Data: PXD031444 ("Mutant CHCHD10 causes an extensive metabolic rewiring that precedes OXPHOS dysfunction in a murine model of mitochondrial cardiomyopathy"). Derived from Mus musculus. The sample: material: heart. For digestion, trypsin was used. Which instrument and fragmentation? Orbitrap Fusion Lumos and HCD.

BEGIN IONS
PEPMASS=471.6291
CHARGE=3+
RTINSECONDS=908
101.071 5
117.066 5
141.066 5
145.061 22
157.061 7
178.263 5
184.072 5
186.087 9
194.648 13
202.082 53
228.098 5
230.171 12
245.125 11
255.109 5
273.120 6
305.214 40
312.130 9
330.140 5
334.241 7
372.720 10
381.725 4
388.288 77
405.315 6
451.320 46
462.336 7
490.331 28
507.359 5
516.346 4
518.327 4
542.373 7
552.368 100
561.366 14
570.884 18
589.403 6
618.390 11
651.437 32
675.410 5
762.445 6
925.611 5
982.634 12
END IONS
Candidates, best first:
  SGGAGK[TMTpro]VTK[TMTpro]: near certain
Mods: a TMTpro tag on K6 and a TMTpro tag on K9
Theoretical neutral mass: 1411.8644 Da
Matched intensity: 72%
Backbone bonds with an ion: 7 of 8
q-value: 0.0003
Protein: Elongation factor 1-alpha 2 (Eef1a2, P62631)
Species: Mus musculus
Measured neutral mass: 1411.865 Da
Peaks accounted for:
117.07 a2
145.06 b2
184.07 b3-H2O
186.09 internal-GGA
202.08 b3
245.13 a4
255.11 b4-H2O
273.12 b4
305.21 tag ion
312.13 b5-H2O
330.14 b5
372.72 b6-H2O++
381.73 b6++
451.32 y1
462.34 internal-GK[TMTpro]-CO
490.33 internal-GK[TMTpro]
542.37 y4++
552.37 y2
561.37 internal-AGK[TMTpro]
570.88 y5++
589.40 internal-GK[TMTpro]V
618.39 internal-GAGK[TMTpro]
651.44 y3
762.45 b6